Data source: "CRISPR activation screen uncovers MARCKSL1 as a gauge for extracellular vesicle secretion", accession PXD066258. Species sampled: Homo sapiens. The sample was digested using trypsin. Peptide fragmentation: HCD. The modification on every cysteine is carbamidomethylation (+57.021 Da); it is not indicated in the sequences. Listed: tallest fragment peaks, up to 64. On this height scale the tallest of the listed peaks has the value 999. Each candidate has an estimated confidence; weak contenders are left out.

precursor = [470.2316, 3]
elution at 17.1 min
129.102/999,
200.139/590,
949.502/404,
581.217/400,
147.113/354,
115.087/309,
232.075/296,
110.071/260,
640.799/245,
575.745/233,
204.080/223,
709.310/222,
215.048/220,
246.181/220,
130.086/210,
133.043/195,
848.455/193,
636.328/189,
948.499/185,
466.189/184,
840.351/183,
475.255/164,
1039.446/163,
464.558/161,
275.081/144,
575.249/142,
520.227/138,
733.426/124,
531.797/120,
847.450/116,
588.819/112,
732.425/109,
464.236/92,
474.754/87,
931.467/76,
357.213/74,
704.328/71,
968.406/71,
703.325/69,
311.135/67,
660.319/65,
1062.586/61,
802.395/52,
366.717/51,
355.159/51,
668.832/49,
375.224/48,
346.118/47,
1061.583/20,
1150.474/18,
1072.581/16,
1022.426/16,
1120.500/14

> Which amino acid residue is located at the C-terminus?
Arginine, symbol R.

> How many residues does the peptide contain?
Number of residues: 11.

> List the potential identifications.
1. KLQAQMKDCMR (confidence 99%)

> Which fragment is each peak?
| m/z | ion |
|---|---|
| 133.043 | immonium C(cam) |
| 355.159 | y5 2+ |
| 464.558 | precursor-NH3 3+ |
| 466.189 | y3 |
| 520.227 | y8 2+ |
| 575.249 | y9-H2O 2+ |
| 575.745 | y9-NH3 2+ |
| 581.217 | y4 |
| 640.799 | y10 2+ |
| 709.310 | y5 |
| 840.351 | y6 |
| 968.406 | y7 |
| 1022.426 | y8-NH3 |
| 1039.446 | y8 |
| 1150.474 | y9-NH3 |

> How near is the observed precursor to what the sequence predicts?
Error -3.9 ppm vs. calculated m/z 470.2334.

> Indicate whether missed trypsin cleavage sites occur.
2 altogether: after K1 and K7.

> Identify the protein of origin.
Myosin-9 (MYH9, P35579), residues 1642 to 1652.